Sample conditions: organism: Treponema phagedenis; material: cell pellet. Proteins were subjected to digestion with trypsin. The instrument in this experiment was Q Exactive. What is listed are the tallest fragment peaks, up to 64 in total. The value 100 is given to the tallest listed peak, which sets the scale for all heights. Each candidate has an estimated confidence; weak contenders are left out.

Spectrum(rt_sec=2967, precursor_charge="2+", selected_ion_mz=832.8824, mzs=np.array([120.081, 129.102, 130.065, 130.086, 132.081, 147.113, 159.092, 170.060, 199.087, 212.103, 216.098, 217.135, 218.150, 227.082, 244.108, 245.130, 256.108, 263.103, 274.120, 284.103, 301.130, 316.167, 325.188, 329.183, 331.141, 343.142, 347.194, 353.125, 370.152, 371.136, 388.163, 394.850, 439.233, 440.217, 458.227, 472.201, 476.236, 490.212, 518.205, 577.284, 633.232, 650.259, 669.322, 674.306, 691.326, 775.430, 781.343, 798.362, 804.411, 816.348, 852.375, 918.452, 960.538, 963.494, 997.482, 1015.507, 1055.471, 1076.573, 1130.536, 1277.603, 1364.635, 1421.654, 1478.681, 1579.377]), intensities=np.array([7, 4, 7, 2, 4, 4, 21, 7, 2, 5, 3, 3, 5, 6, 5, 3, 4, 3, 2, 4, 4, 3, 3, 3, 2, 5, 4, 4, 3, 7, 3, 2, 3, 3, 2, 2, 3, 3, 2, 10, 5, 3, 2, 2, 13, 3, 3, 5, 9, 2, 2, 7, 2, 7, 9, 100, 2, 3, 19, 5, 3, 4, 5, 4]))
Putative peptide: WGGSFDPNLNTEEAK
Chance of being right: 0.99
Modified residues: none | Chemical formula: C73H105N19O26 | Monoisotopic mass: 1663.7478 Da | Precursor error: +1.5 ppm | Precursor neutral mass: 1663.750 Da | Order taken from the database: none
Marked peaks:
mz,ion
1015.507,y9
159.092,imm(W)
1130.536,y10
691.326,y6
577.284,y5
804.411,y7
918.452,y8
120.081,imm(F)
1277.603,y11
244.108,b2
1478.681,y14
212.103,internal-PN
218.150,y2
301.130,b3
147.113,y1
1421.654,y13
347.194,y3
129.102,y1-H2O
650.259,b6
263.103,internal-FD
476.236,y4
440.217,internal-DPNL
216.098,internal-NT
325.188,internal-PNL
370.152,b4-H2O
329.183,y3-H2O
1364.635,y12
439.233,internal-PNLN
388.163,b4
674.306,y6-NH3
458.227,y4-H2O
130.086,y1-NH3
669.322,internal-PNLNTE